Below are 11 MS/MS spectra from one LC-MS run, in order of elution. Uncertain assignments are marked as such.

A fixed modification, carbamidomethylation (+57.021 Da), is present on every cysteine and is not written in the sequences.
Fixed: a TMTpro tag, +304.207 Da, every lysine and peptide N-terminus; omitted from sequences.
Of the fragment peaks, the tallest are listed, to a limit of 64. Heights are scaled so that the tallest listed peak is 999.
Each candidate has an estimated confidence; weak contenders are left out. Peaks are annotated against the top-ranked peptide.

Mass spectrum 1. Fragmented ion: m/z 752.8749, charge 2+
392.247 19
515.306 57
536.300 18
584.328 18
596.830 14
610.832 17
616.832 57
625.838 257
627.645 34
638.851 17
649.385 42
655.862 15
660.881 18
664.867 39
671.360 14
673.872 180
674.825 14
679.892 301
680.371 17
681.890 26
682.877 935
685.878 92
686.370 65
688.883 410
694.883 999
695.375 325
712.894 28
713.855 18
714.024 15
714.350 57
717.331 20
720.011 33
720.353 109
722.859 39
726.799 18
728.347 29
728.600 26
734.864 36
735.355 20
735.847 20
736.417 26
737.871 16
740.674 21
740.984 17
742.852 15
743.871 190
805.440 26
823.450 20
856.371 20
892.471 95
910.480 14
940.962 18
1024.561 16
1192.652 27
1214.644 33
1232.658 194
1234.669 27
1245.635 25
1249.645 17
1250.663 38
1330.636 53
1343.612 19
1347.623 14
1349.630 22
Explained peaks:
* 515.306 = y4
* 856.371 = y7 +SSS(+79.97)
* 392.247 = b1 +S
* 536.300 = b3 +GS
* 649.385 = b4 +I
* 736.417 = b5 +S
* 823.450 = b6 +S
* 1330.636 = b10
* 584.328 = y5-H3PO4
* 671.360 = y6-H3PO4
* 805.440 = b6-H2O
* 892.471 = b7-H3PO4
* 1232.658 = b10-H3PO4
* 616.832 = b10-H3PO4++
* 743.871 = parent-H2O++
Candidates:
- SGSISSS(+79.97)PSRR | leaning
- SGSISSSPS(+79.97)RR | doubtful
Protein match: Delta(14)-sterol reductase LBR (Lbr, Q3U9G9) | Protein positions: 65-75

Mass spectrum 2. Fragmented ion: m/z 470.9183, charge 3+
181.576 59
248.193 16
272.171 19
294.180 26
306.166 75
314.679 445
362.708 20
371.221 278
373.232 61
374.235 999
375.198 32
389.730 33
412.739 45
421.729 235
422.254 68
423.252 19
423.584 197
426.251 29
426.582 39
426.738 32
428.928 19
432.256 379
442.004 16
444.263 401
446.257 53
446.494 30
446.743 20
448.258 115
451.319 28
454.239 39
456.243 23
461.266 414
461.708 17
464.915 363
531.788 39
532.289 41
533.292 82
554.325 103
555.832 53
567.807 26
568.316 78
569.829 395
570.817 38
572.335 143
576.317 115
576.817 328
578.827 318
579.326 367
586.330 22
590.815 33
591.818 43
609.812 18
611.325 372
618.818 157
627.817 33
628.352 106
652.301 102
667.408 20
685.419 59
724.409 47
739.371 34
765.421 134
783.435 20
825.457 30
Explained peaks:
* 375.198 = y3 +AER
* 628.352 = y5 +PR
* 314.679 = y5++
* 371.221 = y6++ +I
* 618.818 = b8++
* 611.325 = y5-NH3
* 306.166 = y5-NH3++
* 724.409 = y6-NH3
* 362.708 = y6-NH3++
* 825.457 = y7-NH3
* 412.739 = y7-H2O++
* 461.266 = y8-H2O++
* 572.335 = b3-H3PO4
* 652.301 = b3-H2O
* 685.419 = b4-H3PO4
* 569.829 = b8-H3PO4++
* 609.812 = b8-H2O++
* 464.915 = parent-H2O+++
* 454.239 = internal PRAE
Candidates:
- S(+79.97)PTIPRAER | fairly confident
- SPT(+79.97)IPRAER | doubtful
Mods: phosphorylation on S1 | Precursor error: -1.6 ppm | Protein match: CTTNBP2 N-terminal-like protein (Cttnbp2nl, Q99LJ0) | Protein positions: 567-575

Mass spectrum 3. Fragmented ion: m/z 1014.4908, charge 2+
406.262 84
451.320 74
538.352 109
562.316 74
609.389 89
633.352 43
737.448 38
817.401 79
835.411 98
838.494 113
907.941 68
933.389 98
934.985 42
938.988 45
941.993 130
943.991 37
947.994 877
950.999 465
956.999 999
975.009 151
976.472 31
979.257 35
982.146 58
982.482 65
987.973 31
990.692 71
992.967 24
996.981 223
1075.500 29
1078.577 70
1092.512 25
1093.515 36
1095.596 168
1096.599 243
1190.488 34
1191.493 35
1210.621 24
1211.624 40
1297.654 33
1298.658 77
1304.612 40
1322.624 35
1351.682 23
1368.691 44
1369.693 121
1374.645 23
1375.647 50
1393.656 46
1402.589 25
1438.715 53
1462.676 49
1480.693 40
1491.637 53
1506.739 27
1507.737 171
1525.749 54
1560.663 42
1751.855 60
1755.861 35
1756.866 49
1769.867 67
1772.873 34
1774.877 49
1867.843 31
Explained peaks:
* 451.320 = y1 +K
* 538.352 = y2 +S
* 609.389 = y3 +A
* 737.448 = y4 +Q
* 838.494 = y5 +T
* 1095.596 = y7 +QE
* 1210.621 = y8 +D
* 1297.654 = y9 +S
* 1368.691 = y10 +A
* 406.262 = b1 +T
* 933.389 = b6
* 1190.488 = b8 +QE
* 1078.577 = y7-NH3
* 562.316 = b3-H3PO4
* 633.352 = b4-H3PO4
* 835.411 = b6-H3PO4
* 1092.512 = b8-H3PO4
* 1191.493 = b8 isotope
Candidates:
- TSS(+79.97)ASDQETQASK | leaning
- TS(+79.97)SASDQETQASK | doubtful
Protein match: Serine/threonine-protein kinase MRCK beta (Cdc42bpb, Q7TT50) | Protein positions: 968-980

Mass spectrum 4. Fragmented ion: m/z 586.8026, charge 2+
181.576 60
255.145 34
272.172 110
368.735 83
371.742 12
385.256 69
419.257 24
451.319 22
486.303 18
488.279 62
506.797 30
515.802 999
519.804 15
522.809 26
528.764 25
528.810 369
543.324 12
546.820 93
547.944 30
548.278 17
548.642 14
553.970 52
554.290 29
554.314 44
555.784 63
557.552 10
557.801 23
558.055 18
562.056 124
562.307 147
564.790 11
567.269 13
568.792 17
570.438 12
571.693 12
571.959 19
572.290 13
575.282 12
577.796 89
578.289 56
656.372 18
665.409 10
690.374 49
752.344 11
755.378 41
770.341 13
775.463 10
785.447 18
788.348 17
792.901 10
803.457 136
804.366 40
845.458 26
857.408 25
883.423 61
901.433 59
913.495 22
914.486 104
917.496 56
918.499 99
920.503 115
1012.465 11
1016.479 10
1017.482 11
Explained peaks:
* 272.172 = y2 +PR
* 385.256 = y3 +L
* 486.303 = y4 +T
* 419.257 = b1 +N
* 788.348 = b4 +S(+79.97)TT
* 901.433 = b5 +L
* 255.145 = y2-NH3
* 656.372 = y6-H3PO4
* 488.279 = b2-H3PO4
* 690.374 = b4-H3PO4
* 770.341 = b4-H2O
* 803.457 = b5-H3PO4
* 883.423 = b5-H2O
* 577.796 = parent-H2O++
* 578.289 = parent-NH3++
Candidates:
- NS(+79.97)TTLPR | fairly confident
- NST(+79.97)TLPR | doubtful
Mods: phosphorylation on S2 | Precursor error: -1.4 ppm | Protein match: Vasodilator-stimulated phosphoprotein (Vasp, P70460) | Protein positions: 308-314

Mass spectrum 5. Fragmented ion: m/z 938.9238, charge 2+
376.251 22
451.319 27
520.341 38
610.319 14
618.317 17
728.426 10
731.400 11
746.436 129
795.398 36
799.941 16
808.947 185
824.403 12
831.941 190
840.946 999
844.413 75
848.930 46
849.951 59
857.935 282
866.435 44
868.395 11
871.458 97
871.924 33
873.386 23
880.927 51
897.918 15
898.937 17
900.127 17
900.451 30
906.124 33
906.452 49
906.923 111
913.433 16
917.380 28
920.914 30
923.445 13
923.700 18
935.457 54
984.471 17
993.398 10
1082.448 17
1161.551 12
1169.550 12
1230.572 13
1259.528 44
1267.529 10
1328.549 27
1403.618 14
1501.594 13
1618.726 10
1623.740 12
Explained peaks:
* 451.319 = y1 +K
* 618.317 = y2 +S(+79.97)
* 844.413 = y4 +PE
* 1082.448 = y6 +AS(+79.97)
* 1267.529 = y8 +GQ
* 1501.594 = y10 +SM(+15.99)
* 376.251 = b1 +A
* 610.319 = b3 +SM(+15.99)
* 795.398 = b5 +GQ
* 866.435 = b6 +A
* 1259.528 = b9 +S(+79.97)PE
* 520.341 = y2-H3PO4
* 746.436 = y4-H3PO4
* 913.433 = y5-H3PO4
* 993.398 = y5-H2O
* 984.471 = y6-H3PO4
* 1169.550 = y8-H3PO4
* 1403.618 = y10-H3PO4
* 731.400 = b5-CH4SO
* 935.457 = b7-H3PO4
* 1161.551 = b9-H3PO4
* 1328.549 = b10-H3PO4
* 906.923 = parent-CH4SO++
Candidates:
- ASM(+15.99)GQAS(+79.97)PES(+79.97)K | confident
Mods: oxidation on M3, phosphorylation on S7 and phosphorylation on S10 | Precursor error: -0.3 ppm | Protein match: Plexin domain-containing protein 2 (Plxdc2, Q9DC11) | Protein positions: 80-90

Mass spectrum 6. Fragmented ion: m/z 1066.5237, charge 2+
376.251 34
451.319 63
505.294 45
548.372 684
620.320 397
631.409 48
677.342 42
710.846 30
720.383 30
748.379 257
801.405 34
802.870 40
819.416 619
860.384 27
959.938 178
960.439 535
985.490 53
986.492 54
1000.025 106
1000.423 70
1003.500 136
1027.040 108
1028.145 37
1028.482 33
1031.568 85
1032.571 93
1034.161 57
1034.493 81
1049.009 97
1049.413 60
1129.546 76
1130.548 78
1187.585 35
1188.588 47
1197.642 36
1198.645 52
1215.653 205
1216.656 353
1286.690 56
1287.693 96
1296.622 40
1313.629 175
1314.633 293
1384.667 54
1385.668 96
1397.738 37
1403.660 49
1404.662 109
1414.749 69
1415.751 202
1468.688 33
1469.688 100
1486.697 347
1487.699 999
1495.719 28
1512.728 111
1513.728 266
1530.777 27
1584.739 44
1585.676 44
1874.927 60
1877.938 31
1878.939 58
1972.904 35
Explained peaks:
* 451.319 = y1 +K
* 548.372 = y2 +P
* 1129.546 = y7
* 1313.629 = y9 +PS
* 1384.667 = y10 +A
* 1512.728 = y12 +GA
* 376.251 = b1 +A
* 505.294 = b2 +E
* 620.320 = b3 +D
* 677.342 = b4 +G
* 748.379 = b5 +A
* 819.416 = b6 +A
* 1003.500 = b8 +PS
* 1187.585 = b10 +PS
* 1403.660 = b12 +SE
* 631.409 = y3-H3PO4
* 1031.568 = y7-H3PO4
* 1215.653 = y9-H3PO4
* 1286.690 = y10-H3PO4
* 1414.749 = y12-H3PO4
* 801.405 = b6-H2O
* 985.490 = b8-H2O
* 1486.697 = b13-H3PO4
* 720.383 = a5
* 986.492 = b8-H2O isotope
* 1032.571 = y7-H3PO4 isotope
* 1130.548 = y7 isotope
* 1188.588 = b10 isotope
Candidates:
- AEDGAAPSPSSET(+79.97)PK | confident
Mods: phosphorylation on T13 | Precursor error: -0.1 ppm | Protein match: Myristoylated alanine-rich C-kinase substrate (Marcks, P26645) | Protein positions: 131-145

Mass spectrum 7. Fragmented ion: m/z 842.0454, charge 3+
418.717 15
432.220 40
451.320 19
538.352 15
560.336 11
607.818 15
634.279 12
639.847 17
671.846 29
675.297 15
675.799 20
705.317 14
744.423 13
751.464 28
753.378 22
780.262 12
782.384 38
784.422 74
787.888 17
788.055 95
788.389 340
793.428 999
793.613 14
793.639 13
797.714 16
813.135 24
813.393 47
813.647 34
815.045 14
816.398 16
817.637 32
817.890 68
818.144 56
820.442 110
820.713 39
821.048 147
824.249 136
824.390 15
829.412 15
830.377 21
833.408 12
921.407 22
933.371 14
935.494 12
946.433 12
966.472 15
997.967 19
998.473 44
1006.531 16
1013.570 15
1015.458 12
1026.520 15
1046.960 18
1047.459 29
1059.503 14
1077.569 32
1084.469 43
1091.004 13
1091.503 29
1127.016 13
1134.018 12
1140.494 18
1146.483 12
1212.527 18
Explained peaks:
* 432.220 = y4
* 634.279 = y6 +SD
* 705.317 = y7 +A
* 935.494 = b5
* 1006.531 = b6 +A
* 1077.569 = b7 +A
* 607.818 = b8++ +H
* 671.846 = b9++ +Q
* 753.378 = b10++ +Y
* 1046.960 = b15++
* 921.407 = y9-H3PO4
* 1084.469 = y10-H3PO4
* 1212.527 = y11-H3PO4
* 675.297 = y12-H3PO4++
* 1013.570 = b7-CH4SO
* 787.888 = b11-H3PO4++
* 997.967 = b15-H3PO4++
* 1091.004 = b17-H3PO4++
* 820.713 = parent-CH4SO+++
* 675.799 = y12-H3PO4++ isotope
* 998.473 = b15-H3PO4++ isotope
* 1047.459 = b15++ isotope
* 1091.503 = b17-H3PO4++ isotope
Candidates:
- QQQM(+15.99)VAAHQYS(+79.97)FASDGEAR | fairly confident
Mods: oxidation on M4 and phosphorylation on S11 | Precursor error: -1.2 ppm | Protein match: Tensin-3 (Tns3, Q5SSZ5) | Protein positions: 592-610

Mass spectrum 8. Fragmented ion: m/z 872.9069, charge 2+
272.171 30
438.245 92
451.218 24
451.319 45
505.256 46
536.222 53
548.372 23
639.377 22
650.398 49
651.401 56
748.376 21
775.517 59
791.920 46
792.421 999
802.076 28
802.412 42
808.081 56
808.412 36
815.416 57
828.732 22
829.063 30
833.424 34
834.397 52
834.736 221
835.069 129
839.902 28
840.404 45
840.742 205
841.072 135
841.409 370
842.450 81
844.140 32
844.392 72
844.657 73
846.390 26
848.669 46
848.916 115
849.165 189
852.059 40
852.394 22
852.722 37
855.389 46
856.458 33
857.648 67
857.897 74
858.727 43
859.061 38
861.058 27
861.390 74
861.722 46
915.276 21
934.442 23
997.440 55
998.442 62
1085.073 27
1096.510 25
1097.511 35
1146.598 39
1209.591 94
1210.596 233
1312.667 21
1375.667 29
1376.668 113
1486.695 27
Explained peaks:
* 272.171 = y2 +PR
* 536.222 = y4 +PS(+79.97)
* 748.376 = y6 +VL
* 934.442 = y8 +AD
* 997.440 = b6
* 1096.510 = b7 +V
* 1209.591 = b8 +L
* 438.245 = y4-H3PO4
* 650.398 = y6-H3PO4
* 1375.667 = b10-H3PO4
* 998.442 = b6 isotope
Candidates:
- AQM(+15.99)CADVLPS(+79.97)PR | fairly confident
Mods: oxidation on M3 and phosphorylation on S10 | Precursor error: -1.0 ppm | Protein match: DNA topoisomerase 2-alpha (Top2a, Q01320) | Protein positions: 1202-1213

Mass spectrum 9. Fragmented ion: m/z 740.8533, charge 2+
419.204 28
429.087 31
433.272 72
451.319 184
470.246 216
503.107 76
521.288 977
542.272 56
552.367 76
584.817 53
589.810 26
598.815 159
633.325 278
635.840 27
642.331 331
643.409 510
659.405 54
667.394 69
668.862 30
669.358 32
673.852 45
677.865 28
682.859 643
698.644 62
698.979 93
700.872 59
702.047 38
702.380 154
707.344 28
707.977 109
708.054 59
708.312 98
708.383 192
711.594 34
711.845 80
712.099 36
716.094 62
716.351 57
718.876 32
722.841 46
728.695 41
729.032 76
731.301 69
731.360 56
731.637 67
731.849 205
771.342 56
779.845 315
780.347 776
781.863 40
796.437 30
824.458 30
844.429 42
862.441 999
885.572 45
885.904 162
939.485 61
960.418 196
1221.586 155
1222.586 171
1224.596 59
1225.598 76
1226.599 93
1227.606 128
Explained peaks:
* 960.418 = y8
* 521.288 = b2 +TD
* 824.458 = b4 +FR
* 939.485 = b5 +D
* 470.246 = b5++
* 542.272 = b7++ +GS
* 598.815 = b8++ +I
* 862.441 = y8-H3PO4
* 589.810 = b8-H2O++
* 633.325 = b9-H3PO4++
* 731.849 = parent-H2O++
* 419.204 = internal DFR
Candidates:
- TDFRDGSIS(+79.97)V | fairly confident
- TDFRDGS(+79.97)ISV | doubtful
Mods: phosphorylation on S9 | Precursor error: -0.7 ppm | Protein match: 2-hydroxyacyl-CoA lyase 2 (Ilvbl, Q8BU33) | Protein positions: 623-632

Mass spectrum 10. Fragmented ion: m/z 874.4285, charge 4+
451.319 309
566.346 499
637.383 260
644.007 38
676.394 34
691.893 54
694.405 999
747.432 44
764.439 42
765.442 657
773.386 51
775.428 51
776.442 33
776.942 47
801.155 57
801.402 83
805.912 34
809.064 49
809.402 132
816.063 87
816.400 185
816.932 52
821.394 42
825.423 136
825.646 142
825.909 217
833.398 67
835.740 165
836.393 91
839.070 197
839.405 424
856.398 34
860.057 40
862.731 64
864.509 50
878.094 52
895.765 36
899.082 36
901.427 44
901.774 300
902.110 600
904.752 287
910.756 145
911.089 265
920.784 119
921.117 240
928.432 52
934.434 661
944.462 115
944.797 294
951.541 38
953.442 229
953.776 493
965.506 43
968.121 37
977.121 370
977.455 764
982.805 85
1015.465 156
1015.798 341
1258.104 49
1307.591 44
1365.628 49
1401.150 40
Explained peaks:
* 451.319 = y1 +K
* 566.346 = y2 +D
* 637.383 = y3 +A
* 694.405 = y4 +G
* 765.442 = y5 +A
* 864.509 = y6 +V
* 951.541 = y7 +S
* 691.893 = b9++
* 1365.628 = b20++
* 910.756 = b20+++
* 1401.150 = b21++ +A
* 934.434 = b21+++
* 953.442 = b22+++ +G
* 977.121 = b23+++ +A
* 1015.465 = b24+++ +D
* 676.394 = y4-H2O
* 747.432 = y5-H2O
* 965.506 = b14-H3PO4++
* 1307.591 = b19-NH3++
* 911.089 = b20+++ isotope
* 953.776 = b22+++ isotope
* 977.455 = b23+++ isotope
* 1015.798 = b24+++ isotope
Candidates:
- DRHSALRLESLYS(+79.97)DEEEESVAGADK | tentative
- DRHSALRLES(+79.97)LYSDEEEESVAGADK | tentative
Protein match: Solute carrier family 12 member 4 (Slc12a4, Q9JIS8) | Protein positions: 955-979

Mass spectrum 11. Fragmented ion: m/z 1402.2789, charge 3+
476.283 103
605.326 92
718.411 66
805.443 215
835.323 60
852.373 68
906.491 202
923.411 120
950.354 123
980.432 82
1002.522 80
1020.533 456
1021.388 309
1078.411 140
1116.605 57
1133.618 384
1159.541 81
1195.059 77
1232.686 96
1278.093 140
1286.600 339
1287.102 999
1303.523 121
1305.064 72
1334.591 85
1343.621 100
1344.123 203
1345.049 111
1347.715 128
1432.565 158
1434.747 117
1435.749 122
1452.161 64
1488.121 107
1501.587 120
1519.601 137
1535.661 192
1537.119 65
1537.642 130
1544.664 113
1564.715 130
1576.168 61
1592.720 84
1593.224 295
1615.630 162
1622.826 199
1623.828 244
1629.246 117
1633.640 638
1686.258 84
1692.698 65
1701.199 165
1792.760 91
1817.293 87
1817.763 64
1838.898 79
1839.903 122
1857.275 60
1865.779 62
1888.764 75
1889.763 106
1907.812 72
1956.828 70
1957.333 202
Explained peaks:
* 476.283 = y4
* 605.326 = y5 +E
* 718.411 = y6 +L
* 805.443 = y7 +S
* 906.491 = y8 +T
* 1020.533 = y9 +N
* 1133.618 = y10 +L
* 1232.686 = y11 +V
* 1347.715 = y12 +D
* 1434.747 = y13 +S
* 1622.826 = y15 +ST
* 1838.898 = y17 +SE
* 1286.600 = y24++
* 1343.621 = y25++ +N
* 1592.720 = y30++
* 835.323 = b4
* 950.354 = b5 +D
* 1021.388 = b6 +A
* 1078.411 = b7 +G
* 1303.523 = b9 +PQ
* 1432.565 = b10 +E
* 1519.601 = b11 +S
* 1633.640 = b12 +N
* 1888.764 = b15 +PSA
* 1002.522 = y9-H2O
* 1278.093 = y24-NH3++
* 852.373 = b5-H3PO4
* 923.411 = b6-H3PO4
* 980.432 = b7-H3PO4
* 1334.591 = b10-H3PO4
* 1501.587 = b11-H2O
* 1535.661 = b12-H3PO4
* 1615.630 = b12-H2O
* 1287.102 = y24++ isotope
* 1344.123 = y25++ isotope
* 1435.749 = y13 isotope
* 1593.224 = y30++ isotope
* 1623.828 = y15 isotope
* 1839.903 = y17 isotope
* 1889.763 = b15 isotope
Candidates:
- S(+79.97)M(+15.99)SEDAGPQESNPSADDFTSESTSDVLNTSLETVTR | tentative
- SM(+15.99)S(+79.97)EDAGPQESNPSADDFTSESTSDVLNTSLETVTR | tentative
Protein match: Late secretory pathway protein AVL9 homolog (Avl9, Q80U56) | Protein positions: 244-279

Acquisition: Derived from Mus musculus. The proteins were cleaved with trypsin. Instrument used: Orbitrap Eclipse. Fragmentation used: CID.